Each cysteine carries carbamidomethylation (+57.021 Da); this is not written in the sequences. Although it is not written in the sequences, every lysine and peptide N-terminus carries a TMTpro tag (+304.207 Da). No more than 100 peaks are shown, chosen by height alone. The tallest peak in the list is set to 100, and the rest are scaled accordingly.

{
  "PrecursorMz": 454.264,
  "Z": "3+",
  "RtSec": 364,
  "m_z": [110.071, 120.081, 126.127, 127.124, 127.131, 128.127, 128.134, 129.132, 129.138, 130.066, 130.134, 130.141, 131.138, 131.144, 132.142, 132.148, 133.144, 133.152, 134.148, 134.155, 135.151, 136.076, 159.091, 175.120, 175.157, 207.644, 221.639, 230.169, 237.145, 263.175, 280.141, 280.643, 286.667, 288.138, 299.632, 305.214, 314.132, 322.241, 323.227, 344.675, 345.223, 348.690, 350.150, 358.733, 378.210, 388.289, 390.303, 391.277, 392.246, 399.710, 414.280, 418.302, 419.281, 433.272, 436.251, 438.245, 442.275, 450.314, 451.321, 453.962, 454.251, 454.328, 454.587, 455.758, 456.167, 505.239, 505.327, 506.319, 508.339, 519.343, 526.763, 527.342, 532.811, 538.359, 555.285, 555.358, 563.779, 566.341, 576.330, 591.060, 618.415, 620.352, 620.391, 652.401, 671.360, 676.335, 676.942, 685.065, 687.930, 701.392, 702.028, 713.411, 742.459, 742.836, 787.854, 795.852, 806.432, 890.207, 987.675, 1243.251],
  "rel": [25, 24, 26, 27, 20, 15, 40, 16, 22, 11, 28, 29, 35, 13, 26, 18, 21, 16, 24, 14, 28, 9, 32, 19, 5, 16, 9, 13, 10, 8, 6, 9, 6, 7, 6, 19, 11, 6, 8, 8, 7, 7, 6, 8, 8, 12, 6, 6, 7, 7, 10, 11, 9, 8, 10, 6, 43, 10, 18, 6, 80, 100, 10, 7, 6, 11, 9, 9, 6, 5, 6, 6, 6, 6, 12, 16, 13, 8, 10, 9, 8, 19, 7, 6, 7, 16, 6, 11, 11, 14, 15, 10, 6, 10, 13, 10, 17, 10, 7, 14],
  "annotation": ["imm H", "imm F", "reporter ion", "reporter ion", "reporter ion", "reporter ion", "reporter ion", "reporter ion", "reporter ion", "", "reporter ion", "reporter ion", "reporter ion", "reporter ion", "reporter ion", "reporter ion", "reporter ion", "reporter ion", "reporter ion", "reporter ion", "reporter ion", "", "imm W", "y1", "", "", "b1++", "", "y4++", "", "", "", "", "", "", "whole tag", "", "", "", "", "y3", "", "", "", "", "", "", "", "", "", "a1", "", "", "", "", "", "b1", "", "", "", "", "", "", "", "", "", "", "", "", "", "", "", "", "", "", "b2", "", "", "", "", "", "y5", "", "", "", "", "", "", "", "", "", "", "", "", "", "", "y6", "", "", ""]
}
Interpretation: HLWFQGIR
How sure: high, 98%
PTMs: only the fixed ones
Calculated monoisotopic mass: 1359.7736 Da
Matched intensity: 46%
Bond coverage: 6 of 7
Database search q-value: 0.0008
Source protein: Epiplakin (EPPK1, P58107)
Location: 2171-2178
Species: Homo sapiens
Residues the ladder does not order: G6-I7

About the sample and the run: organism=Homo sapiens. Experimental condition: run type: fraction series; material: spinal cord tissue; extract: high-pH reversed-phase peptide fraction; fraction: 28. Proteolysis: trypsin. The measurements used Orbitrap Astral as the mass spectrometer and HCD for fragmentation.